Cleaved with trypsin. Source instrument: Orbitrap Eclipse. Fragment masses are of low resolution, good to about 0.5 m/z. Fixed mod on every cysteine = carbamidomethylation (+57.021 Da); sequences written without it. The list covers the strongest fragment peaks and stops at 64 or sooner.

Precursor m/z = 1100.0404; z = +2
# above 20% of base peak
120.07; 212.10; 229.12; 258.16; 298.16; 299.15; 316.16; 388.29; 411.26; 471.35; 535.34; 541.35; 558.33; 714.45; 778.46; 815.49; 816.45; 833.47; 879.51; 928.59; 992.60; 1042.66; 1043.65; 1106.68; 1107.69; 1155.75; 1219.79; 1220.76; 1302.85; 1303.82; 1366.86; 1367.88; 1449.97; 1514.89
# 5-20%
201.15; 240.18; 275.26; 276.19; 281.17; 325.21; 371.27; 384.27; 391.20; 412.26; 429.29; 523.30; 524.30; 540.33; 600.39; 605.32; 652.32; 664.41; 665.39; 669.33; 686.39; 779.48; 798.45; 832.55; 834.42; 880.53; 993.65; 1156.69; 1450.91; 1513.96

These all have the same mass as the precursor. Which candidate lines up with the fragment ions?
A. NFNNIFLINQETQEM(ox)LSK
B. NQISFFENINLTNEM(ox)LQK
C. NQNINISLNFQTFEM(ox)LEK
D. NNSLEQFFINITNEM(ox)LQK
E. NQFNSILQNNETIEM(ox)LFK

D, which is NNSLEQFFINITNEM(ox)LQK. A count of matched b and y ions gives 3 for A, 10 for B, 4 for C, 18 for D and 2 for E.

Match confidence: 99%
Peak labels: 120.07 imm(F) | 201.15 a2+ | 212.10 b2-NH3+ | 229.12 b2+ | 275.26 y2+ | 298.16 b3-H2O+ | 316.16 b3+ | 371.27 y3-NH3+ | 388.29 y3+ | 411.26 b4-H2O+ | 429.29 b4+ | 535.34 y4+ | 540.33 b5-H2O+ | 541.35 b5-NH3+ | 558.33 b5+ | 664.41 y5+ | 669.33 b6-NH3+ | 686.39 b6+ | 778.46 y6+ | 779.48 y6+ 13C | 815.49 b7-H2O+ | 833.47 b7+ | 834.42 b7+ 13C | 879.51 y7+ | 880.53 y7+ 13C | 992.60 y8+ | 993.65 y8+ 13C | 1106.68 y9+ | 1107.69 y9+ 13C | 1219.79 y10+ | 1220.76 y10+ 13C | 1366.86 y11+ | 1367.88 y11+ 13C | 1513.96 y12+ | 1514.89 y12+ 13C